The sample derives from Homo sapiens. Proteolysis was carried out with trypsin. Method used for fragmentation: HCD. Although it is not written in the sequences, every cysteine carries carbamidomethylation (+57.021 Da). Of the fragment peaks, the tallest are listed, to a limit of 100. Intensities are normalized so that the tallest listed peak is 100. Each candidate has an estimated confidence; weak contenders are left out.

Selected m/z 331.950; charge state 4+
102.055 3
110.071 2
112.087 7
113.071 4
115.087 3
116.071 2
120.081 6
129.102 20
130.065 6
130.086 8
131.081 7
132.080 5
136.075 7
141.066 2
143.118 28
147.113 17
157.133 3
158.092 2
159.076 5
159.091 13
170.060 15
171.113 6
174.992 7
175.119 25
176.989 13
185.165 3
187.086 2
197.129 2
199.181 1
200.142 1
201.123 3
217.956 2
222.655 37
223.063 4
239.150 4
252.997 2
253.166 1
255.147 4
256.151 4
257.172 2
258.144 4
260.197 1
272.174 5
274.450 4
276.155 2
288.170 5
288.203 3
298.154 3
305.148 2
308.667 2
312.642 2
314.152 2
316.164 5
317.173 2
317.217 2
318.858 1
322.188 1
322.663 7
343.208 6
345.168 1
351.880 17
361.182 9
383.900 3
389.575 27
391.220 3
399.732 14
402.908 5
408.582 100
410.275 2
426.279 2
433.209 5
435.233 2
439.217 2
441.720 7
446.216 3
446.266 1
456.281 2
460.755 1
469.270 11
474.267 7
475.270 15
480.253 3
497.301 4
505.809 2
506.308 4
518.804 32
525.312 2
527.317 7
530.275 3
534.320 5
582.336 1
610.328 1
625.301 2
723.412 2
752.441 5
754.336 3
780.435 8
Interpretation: TGLVRPQELRR - 99%
Chemical formula: C56H101N21O16 | From protein: EF-hand calcium-binding domain-containing protein 6 (EFCAB6, Q5THR3) | Position in protein: 189-199 | Species: Homo sapiens | Neutral mass: 1323.771 Da | Residues the ladder does not order: P6-Q7, L9-R10
Annotation: 102.055: immonium E, 112.087: immonium R-NH3, 131.081: a2, 141.066: b2-H2O, 143.118: internal GL-CO, 158.092: y1-NH3, 159.076: b2, 171.113: internal GL, 175.119: y1, 222.655: y3(2+), 318.858: y7(3+), 351.880: y8(3+), 389.575: y9(3+), 391.220: y6-NH3(2+), 399.732: y6(2+), 408.582: y10(3+), 426.279: internal GLVR, 469.270: y7-NH3(2+), 518.804: y8-NH3(2+), 527.317: y8(2+), 752.441: b7